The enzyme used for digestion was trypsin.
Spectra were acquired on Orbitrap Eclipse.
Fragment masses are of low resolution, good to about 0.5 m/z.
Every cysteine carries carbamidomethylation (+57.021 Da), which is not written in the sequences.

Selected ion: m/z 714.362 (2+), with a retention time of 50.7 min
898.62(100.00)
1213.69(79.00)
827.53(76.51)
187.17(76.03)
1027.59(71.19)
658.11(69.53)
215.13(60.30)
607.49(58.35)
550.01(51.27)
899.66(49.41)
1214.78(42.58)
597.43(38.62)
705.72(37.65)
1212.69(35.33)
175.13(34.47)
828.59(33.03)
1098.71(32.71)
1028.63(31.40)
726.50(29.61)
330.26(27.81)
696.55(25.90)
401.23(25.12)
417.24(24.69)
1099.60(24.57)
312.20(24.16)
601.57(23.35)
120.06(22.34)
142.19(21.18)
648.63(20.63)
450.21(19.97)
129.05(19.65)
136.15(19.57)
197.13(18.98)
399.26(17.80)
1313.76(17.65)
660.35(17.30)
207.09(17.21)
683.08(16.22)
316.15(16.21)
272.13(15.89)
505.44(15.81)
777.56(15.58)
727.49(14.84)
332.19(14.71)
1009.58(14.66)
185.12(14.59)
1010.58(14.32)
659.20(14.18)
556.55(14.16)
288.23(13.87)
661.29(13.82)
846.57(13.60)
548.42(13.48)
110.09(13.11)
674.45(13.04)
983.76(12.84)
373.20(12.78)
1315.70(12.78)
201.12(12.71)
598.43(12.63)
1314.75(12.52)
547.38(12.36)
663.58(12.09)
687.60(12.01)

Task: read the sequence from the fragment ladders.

The 2+ precursor at m/z 714.362 corresponds to a neutral mass of 1426.709 Da.

Start at 19.018 (water plus a proton) and follow the y series from the C-terminus:
y1 175.13: +156.11 = R
y 597.43: +422.30 = unidentified residues
y 726.50: +129.07 = E
y 827.53: +101.03 = T
y 898.62: +71.09 = A
y 1027.59: +128.97 = E
y 1098.71: +71.12 = A
y 1213.69: +114.98 = D
y 1314.75: +101.06 = T
MH+ - last y ion: 112.97 = L/I

Starting from a proton (1.007), the b series reads from the N-terminus:
b2 215.13: +214.12 = a gap that may be D + V, or L/I + T (this step gives no order)
b3 330.26: +115.13 = D
b4 401.23: +70.97 = A

So far the sequence reads LTDAEATE[422.30 Da]R, with masses in place of the unread parts. Leu and Ile weigh the same, so both are written L.

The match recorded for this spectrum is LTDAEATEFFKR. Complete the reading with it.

422.30 Da is FFK, whose residues add up to 422.232.
Whole peptide: calculated 1426.709 Da, measured 1426.709.

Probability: 0.99
Peak annotations:
175.13,y1 +R
597.43,y4 +FFK
726.50,y5 +E
827.53,y6 +T
898.62,y7 +A
1027.59,y8 +E
1098.71,y9 +A
550.01,y9^2
1213.69,y10 +D
607.49,y10^2
1314.75,y11 +T
658.11,y11^2
215.13,b2 +LT
330.26,b3 +D
401.23,b4 +A
1009.58,y8-H2O
197.13,b2-H2O
312.20,b3-H2O
187.17,a2
373.20,a4
674.45,a7
705.72,prec-H2O^2
120.06,immonium F
598.43,y4 isotope
727.49,y5 isotope
828.59,y6 isotope
899.66,y7 isotope
1028.63,y8 isotope
1099.60,y9 isotope
1214.78,y10 isotope
1315.70,y11 isotope